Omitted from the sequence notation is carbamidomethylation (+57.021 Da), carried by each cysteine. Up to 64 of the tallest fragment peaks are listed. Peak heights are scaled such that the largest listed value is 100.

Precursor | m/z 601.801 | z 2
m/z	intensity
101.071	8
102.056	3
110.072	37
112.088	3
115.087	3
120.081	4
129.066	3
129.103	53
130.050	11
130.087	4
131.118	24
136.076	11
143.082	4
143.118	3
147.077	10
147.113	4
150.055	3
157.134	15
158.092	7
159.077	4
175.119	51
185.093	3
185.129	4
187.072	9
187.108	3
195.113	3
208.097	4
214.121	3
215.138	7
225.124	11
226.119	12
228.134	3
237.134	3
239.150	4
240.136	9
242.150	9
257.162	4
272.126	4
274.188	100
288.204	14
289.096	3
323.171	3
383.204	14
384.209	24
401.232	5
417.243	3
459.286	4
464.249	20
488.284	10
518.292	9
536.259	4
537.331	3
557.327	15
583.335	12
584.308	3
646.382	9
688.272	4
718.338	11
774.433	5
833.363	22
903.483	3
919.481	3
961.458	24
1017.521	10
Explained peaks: [(175.119, "y1+ +R"), (274.188, "y2+ +V"), (488.284, "y4+ +VD"), (718.338, "y6+ +DD"), (833.363, "y7+ +D"), (961.458, "y8+ +K"), (242.150, "b2+ +LQ"), (158.092, "y1-NH3+"), (257.162, "y2-NH3+"), (536.259, "y9-H2O++"), (225.124, "b2-NH3+"), (101.071, "immonium Q"), (112.088, "immonium R-NH3")]
Plausible peptides: {"LQKDDDVDVR": "very strong"}
Mods: none
Calculated mass: 1201.5939 Da
Backbone bonds with an ion: 6 of 9
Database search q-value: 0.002

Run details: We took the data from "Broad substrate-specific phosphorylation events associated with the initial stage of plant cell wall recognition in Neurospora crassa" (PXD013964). The biological material was derived from Neurospora crassa. Recorded for this sample: strain: FGSC 2489; genotype: wild type; medium: Vogel's salts, pre-grown on 2% sucrose; treatment: D-galacturonic acid + L-rhamnose; dose: 1 mM each; time: 2 minute. The proteins were cleaved with trypsin. What were the spectra measured on? Q Exactive.